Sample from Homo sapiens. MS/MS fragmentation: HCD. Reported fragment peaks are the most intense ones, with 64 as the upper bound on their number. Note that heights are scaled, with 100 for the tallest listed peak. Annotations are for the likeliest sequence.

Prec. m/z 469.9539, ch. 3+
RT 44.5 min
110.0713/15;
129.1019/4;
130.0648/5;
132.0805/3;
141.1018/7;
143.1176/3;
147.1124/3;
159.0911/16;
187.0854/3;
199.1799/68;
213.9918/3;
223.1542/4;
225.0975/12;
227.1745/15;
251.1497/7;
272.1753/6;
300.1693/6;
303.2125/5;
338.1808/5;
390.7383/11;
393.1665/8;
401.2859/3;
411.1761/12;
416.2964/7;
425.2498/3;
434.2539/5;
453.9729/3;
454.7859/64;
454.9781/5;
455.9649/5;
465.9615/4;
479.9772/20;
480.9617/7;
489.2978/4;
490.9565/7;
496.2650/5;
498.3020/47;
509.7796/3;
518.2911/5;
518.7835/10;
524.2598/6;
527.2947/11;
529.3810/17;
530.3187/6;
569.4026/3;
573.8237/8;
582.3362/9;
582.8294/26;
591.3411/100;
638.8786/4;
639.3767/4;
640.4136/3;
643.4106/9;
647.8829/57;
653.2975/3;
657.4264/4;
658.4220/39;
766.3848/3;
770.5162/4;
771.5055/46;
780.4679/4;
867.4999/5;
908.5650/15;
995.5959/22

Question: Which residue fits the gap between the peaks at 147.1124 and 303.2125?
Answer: Spacing 156.1001 -> arginine (R), residue mass 156.1011.

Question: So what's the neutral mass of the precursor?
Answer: 1406.840 Da, from (m/z − 1.00728) × 3.

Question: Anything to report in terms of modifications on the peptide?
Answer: No, none to report.

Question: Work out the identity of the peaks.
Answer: y1 +K (147.1124), y2 +R (303.2125), y3 +L (416.2964), y4 +L (529.3810), y5 +E (658.4220), y6 +L (771.5055), y7 +H (908.5650), y7^2 (454.7859), y8 +S (995.5959), y8^2 (498.3020), y9^2 +W (591.3411), y10^2 +L (647.8829), b2 +IL (227.1745), y1-H2O (129.1019), y5-H2O (640.4136), y8-H2O^2 (489.2978), y9-H2O^2 (582.3362), y9-NH3^2 (582.8294), y10-H2O^2 (638.8786), a2 (199.1799), int(HL-CO) (223.1542), int(SH) (225.0975), int(HL) (251.1497), int(LW-CO) (272.1753), int(LW) (300.1693), int(SHL) (338.1808), int(WSH-H2O) (393.1665), int(WSH) (411.1761), int(LWSH) (524.2598), immonium H (110.0713), immonium W (159.0911), y10-H2O^2 iso1 (639.3767)

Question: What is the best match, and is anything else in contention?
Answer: ILWSHLELLRK
How sure: very strong, 99%

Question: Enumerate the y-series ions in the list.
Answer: y1, y2, y3, y4, y5, y6, y7, y8, y9 and y10.

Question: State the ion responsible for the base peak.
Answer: m/z 591.3411, ion y9^2, the last 9 residues (WSHLELLRK), charge 2+.

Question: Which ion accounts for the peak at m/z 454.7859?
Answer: The peak at m/z 454.7859 is assigned to y7^2, which represents the last 7 residues (HLELLRK), charge 2+.